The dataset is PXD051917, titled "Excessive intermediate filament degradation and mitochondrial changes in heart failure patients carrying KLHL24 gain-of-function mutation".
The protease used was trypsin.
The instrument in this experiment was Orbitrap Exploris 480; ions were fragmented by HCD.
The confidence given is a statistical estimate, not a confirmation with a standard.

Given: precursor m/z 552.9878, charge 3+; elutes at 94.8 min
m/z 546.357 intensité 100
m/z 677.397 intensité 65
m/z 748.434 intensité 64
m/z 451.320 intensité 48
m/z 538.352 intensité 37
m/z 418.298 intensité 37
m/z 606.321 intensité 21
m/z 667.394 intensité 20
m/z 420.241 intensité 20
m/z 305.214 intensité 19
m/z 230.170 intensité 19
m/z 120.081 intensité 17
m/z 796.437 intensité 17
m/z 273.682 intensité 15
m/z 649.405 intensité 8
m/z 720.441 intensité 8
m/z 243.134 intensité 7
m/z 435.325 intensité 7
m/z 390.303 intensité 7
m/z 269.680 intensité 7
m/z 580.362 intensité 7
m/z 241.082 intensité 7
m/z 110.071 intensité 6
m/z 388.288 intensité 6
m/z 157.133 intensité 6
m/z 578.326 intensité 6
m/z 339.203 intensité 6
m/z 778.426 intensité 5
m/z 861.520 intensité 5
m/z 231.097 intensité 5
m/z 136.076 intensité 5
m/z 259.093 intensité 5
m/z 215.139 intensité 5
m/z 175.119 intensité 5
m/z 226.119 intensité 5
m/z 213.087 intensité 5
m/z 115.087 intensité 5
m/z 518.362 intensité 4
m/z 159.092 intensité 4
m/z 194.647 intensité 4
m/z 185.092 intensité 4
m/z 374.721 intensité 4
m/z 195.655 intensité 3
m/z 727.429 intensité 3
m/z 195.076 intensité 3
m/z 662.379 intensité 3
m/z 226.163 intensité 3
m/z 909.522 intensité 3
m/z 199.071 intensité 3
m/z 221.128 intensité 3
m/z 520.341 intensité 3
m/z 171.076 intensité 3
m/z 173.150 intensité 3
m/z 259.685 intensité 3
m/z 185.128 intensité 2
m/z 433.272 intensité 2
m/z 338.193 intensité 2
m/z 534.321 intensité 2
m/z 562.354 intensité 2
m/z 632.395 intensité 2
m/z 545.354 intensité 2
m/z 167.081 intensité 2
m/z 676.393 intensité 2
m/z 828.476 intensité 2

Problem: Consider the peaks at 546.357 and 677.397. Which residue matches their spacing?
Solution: Spacing 131.040 -> methionine (M), residue mass 131.040.

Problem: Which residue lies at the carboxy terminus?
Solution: K, lysine.

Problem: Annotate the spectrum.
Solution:
| m/z | ion |
|---|---|
| 157.133 | internal AI-CO |
| 185.128 | internal AI |
| 215.139 | internal IE-CO |
| 226.163 | y1^2 |
| 231.097 | internal EE-CO |
| 241.082 | internal EE-H2O |
| 243.134 | internal IE |
| 259.093 | internal EE |
| 269.680 | y2^2 |
| 305.214 | tag ion |
| 390.303 | a1 |
| 418.298 | b1 |
| 451.320 | y1 |
| 518.362 | a2 |
| 520.341 | y2-H2O |
| 538.352 | y2 |
| 546.357 | b2 |
| 649.405 | a3 |
| 667.394 | y3 |
| 677.397 | b3 |
| 720.441 | a4 |
| 748.434 | b4 |
| 778.426 | y4-H2O |
| 796.437 | y4 |
| 861.520 | b5 |
| 909.522 | y5 |

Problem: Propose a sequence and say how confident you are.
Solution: [+304.2071]-LQMAIEESK[+304.2071]
Est. probability: 0.99

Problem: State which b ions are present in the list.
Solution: b1, b2, b3, b4 and b5.